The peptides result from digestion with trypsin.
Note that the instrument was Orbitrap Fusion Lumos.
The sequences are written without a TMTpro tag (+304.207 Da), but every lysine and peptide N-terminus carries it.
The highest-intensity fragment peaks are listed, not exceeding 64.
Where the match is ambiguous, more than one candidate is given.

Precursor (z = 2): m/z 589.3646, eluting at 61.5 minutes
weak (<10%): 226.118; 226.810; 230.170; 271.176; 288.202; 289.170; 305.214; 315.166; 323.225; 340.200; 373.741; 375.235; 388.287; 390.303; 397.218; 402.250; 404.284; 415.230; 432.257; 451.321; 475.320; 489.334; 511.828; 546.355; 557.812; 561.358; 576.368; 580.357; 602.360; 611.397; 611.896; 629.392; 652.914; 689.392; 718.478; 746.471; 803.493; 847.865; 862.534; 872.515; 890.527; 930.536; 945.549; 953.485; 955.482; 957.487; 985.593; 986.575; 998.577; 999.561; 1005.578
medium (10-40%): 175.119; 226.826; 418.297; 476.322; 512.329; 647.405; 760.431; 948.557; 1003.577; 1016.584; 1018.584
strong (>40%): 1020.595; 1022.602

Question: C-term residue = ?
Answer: Arginine (R).

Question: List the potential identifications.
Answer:
  LASAVGSLR, confident, 99%

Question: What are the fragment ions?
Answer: 647.41 (b4), 760.43 (y8), 175.12 (y1), 418.30 (b1), 890.53 (b7), 746.47 (b5), 305.21 (whole tag), 803.49 (b6), 576.37 (b3), 390.30 (a1), 489.33 (b2), 689.39 (y7), 580.36 (precursor-H2O^2), 415.23 (y4-NH3), 315.17 (int(SAVG)), 872.52 (b7-H2O), 432.26 (y4), 271.18 (y2-NH3), 602.36 (y6), 862.53 (a7), 985.59 (b8-H2O), 629.39 (b4-H2O), 718.48 (a5), 288.20 (y2), 375.24 (y3)

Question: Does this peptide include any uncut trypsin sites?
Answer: No site was missed.

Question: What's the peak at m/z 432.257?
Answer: Peak at m/z 432.257, assigned y4: the last 4 residues (GSLR), charge 1+.

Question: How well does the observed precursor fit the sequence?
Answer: m/z calculated: 589.3648. Resulting error: -0.4 ppm.